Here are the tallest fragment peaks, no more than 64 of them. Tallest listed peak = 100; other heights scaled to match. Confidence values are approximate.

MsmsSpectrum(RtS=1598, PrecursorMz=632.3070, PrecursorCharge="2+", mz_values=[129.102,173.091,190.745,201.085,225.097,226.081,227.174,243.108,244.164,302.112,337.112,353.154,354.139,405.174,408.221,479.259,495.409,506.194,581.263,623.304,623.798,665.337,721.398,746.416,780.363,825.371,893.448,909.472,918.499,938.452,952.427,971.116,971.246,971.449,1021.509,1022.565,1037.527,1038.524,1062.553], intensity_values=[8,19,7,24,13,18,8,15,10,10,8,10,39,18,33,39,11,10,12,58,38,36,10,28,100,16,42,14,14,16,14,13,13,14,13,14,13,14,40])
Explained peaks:
y1-18: 129.10
b2-18: 225.10
b2-17: 226.08
b2: 243.11
internal DW: 302.11
b3-18: 353.15
b3-17: 354.14
y3: 408.22
y4: 479.26
b5-18: 581.26
precursor-18^2+: 623.30
precursor-17^2+: 623.80
y5: 665.34
y6: 780.36
y7: 893.45
b8-18: 952.43
y8: 1021.51
Top candidate: QNQIDWANFK
Reliability: near certain, 99%
PTMs: none | Monoisotopic mass: 1262.6044 Da | Matched intensity: 60% | Backbone bonds with an ion: 6 of 9 | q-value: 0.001 | Residues the ladder does not order: Q1-N2, N8-K10

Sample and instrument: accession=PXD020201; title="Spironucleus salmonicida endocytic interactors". Sample source (organism): Spironucleus salmonicida. The study looks at the endocytic system of Giardia lamblia and related metamonads, including clathrin heavy chain (CHC) and light chain across lineages. For Spironucleus salmonicida, HA-tagged CHC interactors were identified by native (non-cross-linked) co-immunoprecipitation, with co-IPs from non-transgenic wild-type parasites as controls. Conditions of this sample: extract: native anti-HA co-immunoprecipitation eluate. Digested with trypsin. What were the spectra measured on? Orbitrap Fusion Lumos.